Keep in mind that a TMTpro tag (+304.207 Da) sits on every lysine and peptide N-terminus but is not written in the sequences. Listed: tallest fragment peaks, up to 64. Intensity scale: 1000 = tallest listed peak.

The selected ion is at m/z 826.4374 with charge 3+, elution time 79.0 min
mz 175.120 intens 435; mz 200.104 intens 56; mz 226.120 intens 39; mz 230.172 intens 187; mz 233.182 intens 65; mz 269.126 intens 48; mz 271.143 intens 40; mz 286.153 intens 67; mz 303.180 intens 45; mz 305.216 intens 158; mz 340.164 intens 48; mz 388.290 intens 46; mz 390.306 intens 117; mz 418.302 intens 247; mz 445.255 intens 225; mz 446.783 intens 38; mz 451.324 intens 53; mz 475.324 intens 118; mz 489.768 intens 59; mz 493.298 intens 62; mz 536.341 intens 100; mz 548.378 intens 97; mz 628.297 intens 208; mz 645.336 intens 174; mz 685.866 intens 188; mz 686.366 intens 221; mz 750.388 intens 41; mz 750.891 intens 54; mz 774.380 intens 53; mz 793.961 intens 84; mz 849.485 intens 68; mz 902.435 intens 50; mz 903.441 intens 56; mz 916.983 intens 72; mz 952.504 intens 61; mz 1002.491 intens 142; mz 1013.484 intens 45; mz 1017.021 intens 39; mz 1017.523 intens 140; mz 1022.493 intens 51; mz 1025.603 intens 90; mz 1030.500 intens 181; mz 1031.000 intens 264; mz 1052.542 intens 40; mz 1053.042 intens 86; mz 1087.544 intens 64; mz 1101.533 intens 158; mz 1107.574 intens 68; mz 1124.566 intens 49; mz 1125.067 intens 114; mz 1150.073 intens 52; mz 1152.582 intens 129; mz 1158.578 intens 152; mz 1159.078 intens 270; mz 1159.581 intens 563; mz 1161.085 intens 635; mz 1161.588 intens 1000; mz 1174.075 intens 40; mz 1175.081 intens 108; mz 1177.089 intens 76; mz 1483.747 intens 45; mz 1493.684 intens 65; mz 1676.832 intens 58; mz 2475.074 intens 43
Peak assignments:
- y1, 175.120
- AAQ internal, 271.143
- y2-NH3, 286.153
- y2, 303.180
- intact tag, 305.216
- a1, 390.306
- b1, 418.302
- y4, 445.255
- b2, 475.324
- y6, 645.336
- y12++, 685.866
- y12++ iso1, 686.366
- y13++, 750.388
- y13++ iso1, 750.891
- y7, 774.380
- b5, 849.485
- y8, 902.435
- y8 iso1, 903.441
- b13++, 916.983
- b14++, 952.504
- b15++, 1017.021
- y9, 1030.500
- b16++, 1052.542
- b16++ iso1, 1053.042
- y10, 1101.533
- b7, 1107.574
Candidates:
* LGPYNEELRAQQEAEAAQR, 99%
Precursor mass error: +11.0 ppm
Matched intensity: 36%
Bond coverage: 15 of 18
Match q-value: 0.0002
Source protein: Tubulin-folding cofactor B (Tbcb, Q9D1E6)
Position in protein: 130-148
Taxon: Mus musculus
Measured neutral mass: 2476.290 Da
Order not shown by the fragments: P3-N5, L8-R9

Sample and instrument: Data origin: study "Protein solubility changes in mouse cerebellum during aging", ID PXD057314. The sample derives from Mus musculus. The sample: run type: fraction series; material: cerebellum; fraction: 54. Cleavage enzyme: trypsin. The spectra come from Orbitrap Exploris 480, and fragmentation was by HCD.